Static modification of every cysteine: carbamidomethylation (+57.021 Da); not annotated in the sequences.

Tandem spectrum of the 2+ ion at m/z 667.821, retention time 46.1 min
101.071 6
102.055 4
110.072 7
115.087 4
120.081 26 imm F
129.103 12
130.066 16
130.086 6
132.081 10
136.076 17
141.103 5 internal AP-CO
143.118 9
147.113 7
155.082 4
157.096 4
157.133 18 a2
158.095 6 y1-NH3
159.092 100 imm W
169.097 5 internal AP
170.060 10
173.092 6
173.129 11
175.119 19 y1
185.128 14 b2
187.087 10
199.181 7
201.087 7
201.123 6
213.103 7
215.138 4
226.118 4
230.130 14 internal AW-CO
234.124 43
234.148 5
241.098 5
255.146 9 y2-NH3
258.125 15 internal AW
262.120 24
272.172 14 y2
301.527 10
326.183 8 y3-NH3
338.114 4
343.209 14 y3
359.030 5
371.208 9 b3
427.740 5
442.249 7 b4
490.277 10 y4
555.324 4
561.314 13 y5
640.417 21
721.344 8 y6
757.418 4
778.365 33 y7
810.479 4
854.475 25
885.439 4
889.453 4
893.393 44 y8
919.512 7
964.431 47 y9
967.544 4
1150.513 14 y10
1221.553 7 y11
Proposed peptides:
#1 IAWADGCAFAPR [99%]
Share of listed intensity explained: 56% | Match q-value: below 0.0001 | Source protein: ABC transporter ATP-binding protein (OGH68_25860, A0ABY6IC20) | Organism: Streptomyces peucetius | Order taken from the database: none

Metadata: The sample was sourced from Streptomyces peucetius subsp. caesius. The sample was digested using trypsin. Fragmentation by HCD; spectra measured on Q Exactive HF.